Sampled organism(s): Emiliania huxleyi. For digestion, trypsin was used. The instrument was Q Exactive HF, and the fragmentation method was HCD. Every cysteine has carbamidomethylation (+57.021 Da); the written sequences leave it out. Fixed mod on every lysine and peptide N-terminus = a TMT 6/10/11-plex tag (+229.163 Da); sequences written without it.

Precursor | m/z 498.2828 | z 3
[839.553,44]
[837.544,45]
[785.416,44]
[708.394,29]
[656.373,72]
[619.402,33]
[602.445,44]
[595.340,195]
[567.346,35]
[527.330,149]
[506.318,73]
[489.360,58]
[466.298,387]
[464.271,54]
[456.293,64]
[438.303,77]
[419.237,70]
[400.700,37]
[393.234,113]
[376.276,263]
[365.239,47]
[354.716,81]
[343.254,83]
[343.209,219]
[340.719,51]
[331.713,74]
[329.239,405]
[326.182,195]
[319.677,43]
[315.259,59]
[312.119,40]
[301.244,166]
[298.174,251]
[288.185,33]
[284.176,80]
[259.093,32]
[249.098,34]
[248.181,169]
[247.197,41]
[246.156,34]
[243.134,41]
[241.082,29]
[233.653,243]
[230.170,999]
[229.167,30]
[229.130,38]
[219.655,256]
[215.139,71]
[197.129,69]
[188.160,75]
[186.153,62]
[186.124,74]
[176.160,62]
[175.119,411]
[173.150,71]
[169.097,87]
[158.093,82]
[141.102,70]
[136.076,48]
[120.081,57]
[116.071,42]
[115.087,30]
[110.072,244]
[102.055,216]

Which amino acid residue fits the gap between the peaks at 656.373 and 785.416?
The step is 129.043; glutamate (E) has residue mass 129.043 and matches it.

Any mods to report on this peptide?
None to report.

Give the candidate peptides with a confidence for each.
VHELEEALPAR
Est. probability: 99%

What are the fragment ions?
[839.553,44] unknown
[837.544,45] unknown
[785.416,44] y7
[708.394,29] unknown
[656.373,72] y6
[619.402,33] unknown
[602.445,44] unknown
[595.340,195] b3
[567.346,35] a3
[527.330,149] y5
[506.318,73] unknown
[489.360,58] unknown
[466.298,387] b2
[464.271,54] unknown
[456.293,64] y4
[438.303,77] a2
[419.237,70] b5(2+)
[400.700,37] unknown
[393.234,113] unknown
[376.276,263] unknown
[365.239,47] unknown
[354.716,81] b4(2+)
[343.254,83] unknown
[343.209,219] y3
[340.719,51] unknown
[331.713,74] unknown
[329.239,405] b1
[326.182,195] y3-NH3
[319.677,43] unknown
[315.259,59] unknown
[312.119,40] unknown
[301.244,166] a1
[298.174,251] b3(2+)
[288.185,33] unknown
[284.176,80] unknown
[259.093,32] internal EE
[249.098,34] unknown
[248.181,169] unknown
[247.197,41] unknown
[246.156,34] y2
[243.134,41] internal EL
[241.082,29] internal EE-H2O
[233.653,243] b2(2+)
[230.170,999] cleaved tag
[229.167,30] unknown
[229.130,38] y2-NH3
[219.655,256] unknown
[215.139,71] internal EL-CO
[197.129,69] unknown
[188.160,75] unknown
[186.153,62] unknown
[186.124,74] unknown
[176.160,62] unknown
[175.119,411] y1
[173.150,71] unknown
[169.097,87] internal PA
[158.093,82] y1-NH3
[141.102,70] internal PA-CO
[136.076,48] unknown
[120.081,57] unknown
[116.071,42] unknown
[115.087,30] unknown
[110.072,244] imm. H
[102.055,216] imm. E